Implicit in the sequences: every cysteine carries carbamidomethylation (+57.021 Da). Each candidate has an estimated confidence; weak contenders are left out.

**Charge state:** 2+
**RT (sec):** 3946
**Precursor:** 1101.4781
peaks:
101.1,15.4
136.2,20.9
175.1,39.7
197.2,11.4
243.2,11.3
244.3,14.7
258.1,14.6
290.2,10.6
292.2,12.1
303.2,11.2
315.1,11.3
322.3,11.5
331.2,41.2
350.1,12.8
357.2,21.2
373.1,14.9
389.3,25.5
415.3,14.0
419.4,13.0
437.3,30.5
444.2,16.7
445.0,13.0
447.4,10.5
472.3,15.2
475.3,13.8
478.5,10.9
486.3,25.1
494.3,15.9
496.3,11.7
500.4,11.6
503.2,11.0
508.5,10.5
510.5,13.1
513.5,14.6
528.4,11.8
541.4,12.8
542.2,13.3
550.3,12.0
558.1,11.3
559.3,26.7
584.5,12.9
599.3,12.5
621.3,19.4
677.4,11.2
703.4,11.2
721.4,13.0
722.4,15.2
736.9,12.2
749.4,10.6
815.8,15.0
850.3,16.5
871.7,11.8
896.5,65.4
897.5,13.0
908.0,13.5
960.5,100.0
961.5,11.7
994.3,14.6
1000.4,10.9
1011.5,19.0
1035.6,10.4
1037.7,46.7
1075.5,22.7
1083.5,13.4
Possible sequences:
1. SDQLDYQNYDPNQALM(ox)DR 99%
Modifications: oxidation on M16 | Molecular formula: C91H136N26O36S | Bond coverage: 12 of 17 | From protein: Putative tail fibre protein (SPN3US_0239, G5DEY2) | Species: Salmonella phage
What each peak is:
mz,ion
960.5,y8+
331.2,b3+
175.1,y1+ or a2+
437.3,y3+
559.3,b5+
1075.5,y9+
136.2,imm(Y)
621.3,y5+
444.2,b4+
850.3,b7+
722.4,b6+
542.2,b5-NH3+
550.3,y4+
961.5,y8+ M+1
303.2,a3+
749.4,y6+
290.2,y2+

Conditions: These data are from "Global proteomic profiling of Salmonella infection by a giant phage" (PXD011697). Organism of origin: Salmonella phage SPN3US. Enzyme: trypsin. Spectra were acquired on Orbitrap Fusion Lumos. Fragment masses are of low resolution, good to about 0.5 m/z.